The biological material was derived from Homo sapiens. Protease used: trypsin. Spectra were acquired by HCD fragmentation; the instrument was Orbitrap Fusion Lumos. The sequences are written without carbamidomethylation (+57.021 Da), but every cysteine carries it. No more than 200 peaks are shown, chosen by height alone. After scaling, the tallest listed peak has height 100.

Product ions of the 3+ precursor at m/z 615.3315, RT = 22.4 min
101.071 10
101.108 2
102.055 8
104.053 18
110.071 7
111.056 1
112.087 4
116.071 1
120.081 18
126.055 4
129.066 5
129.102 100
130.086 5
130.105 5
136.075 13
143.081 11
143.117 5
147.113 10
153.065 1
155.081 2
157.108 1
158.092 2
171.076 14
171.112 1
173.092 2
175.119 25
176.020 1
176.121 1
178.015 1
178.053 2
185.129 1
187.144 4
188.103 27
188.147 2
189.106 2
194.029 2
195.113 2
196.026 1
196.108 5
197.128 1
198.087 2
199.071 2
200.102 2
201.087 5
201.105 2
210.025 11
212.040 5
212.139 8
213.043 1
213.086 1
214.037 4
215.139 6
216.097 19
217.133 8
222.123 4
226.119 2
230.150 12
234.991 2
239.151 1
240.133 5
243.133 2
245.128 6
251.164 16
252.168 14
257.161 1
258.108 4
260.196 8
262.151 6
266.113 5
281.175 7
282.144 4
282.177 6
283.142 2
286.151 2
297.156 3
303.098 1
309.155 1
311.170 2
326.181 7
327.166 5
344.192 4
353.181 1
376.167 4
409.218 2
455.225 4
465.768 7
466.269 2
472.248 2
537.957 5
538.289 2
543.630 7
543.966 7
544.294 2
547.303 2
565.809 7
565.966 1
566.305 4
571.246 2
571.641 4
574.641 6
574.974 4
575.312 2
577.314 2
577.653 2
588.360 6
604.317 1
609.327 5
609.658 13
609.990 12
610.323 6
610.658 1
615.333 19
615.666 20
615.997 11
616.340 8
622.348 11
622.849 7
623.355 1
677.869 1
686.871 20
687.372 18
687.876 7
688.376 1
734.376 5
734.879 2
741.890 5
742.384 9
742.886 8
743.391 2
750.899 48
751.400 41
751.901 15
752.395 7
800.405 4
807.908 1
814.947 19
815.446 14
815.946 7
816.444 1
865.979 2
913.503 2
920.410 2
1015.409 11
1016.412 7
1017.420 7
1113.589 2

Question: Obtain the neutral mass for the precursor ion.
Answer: Using (m/z − 1.00728) × 3, the mass is 1842.973 Da.

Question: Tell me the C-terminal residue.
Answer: That is arginine (R).

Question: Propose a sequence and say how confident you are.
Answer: NTKQEIAEINRMIQR
P(correct): 0.99
Alternatives: n/a

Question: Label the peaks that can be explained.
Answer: 101.071 -> imm. Q | 101.108 -> imm. K | 102.055 -> imm. E | 104.053 -> imm. M | 112.087 -> imm. R-NH3 | 157.108 -> y1-H2O | 158.092 -> y1-NH3 | 175.119 -> y1 | 176.121 -> y1 isotope | 188.103 -> a2 | 189.106 -> a2 isotope | 198.087 -> b2-H2O | 199.071 -> b2-NH3 | 216.097 -> b2 | 286.151 -> y2-NH3 | 326.181 -> b3-H2O | 327.166 -> b3-NH3 | 344.192 -> b3 | 455.225 -> b4-NH3 | 465.768 -> y7(2+) | 466.269 -> y7(2+) isotope | 472.248 -> b4 | 543.630 -> y13(3+) | 543.966 -> y13(3+) isotope | 547.303 -> y4 | 565.809 -> y9(2+) | 577.314 -> y14(3+) | 577.653 -> y14(3+) isotope | 609.327 -> parent-H2O(3+) | 609.658 -> parent-NH3(3+) | 609.990 -> parent-NH3(3+) isotope | 610.323 -> parent-NH3(3+) 2nd isotope | 610.658 -> parent-NH3(3+) 3rd isotope | 615.333 -> parent(3+) | 615.666 -> parent(3+) isotope | 615.997 -> parent(3+) 2nd isotope | 622.348 -> y10(2+) | 622.849 -> y10(2+) isotope | 623.355 -> y10(2+) 2nd isotope | 677.869 -> y11-H2O(2+) | 686.871 -> y11(2+) | 687.372 -> y11(2+) isotope | 687.876 -> y11(2+) 2nd isotope | 688.376 -> y11(2+) 3rd isotope | 741.890 -> y12-H2O(2+) | 742.384 -> y12-NH3(2+) | 742.886 -> y12-NH3(2+) isotope | 743.391 -> y12-NH3(2+) 2nd isotope | 750.899 -> y12(2+) | 751.400 -> y12(2+) isotope | 751.901 -> y12(2+) 2nd isotope | 814.947 -> y13(2+) | 815.446 -> y13(2+) isotope | 815.946 -> y13(2+) 2nd isotope | 816.444 -> y13(2+) 3rd isotope | 913.503 -> y7-NH3 | 1113.589 -> y9-NH3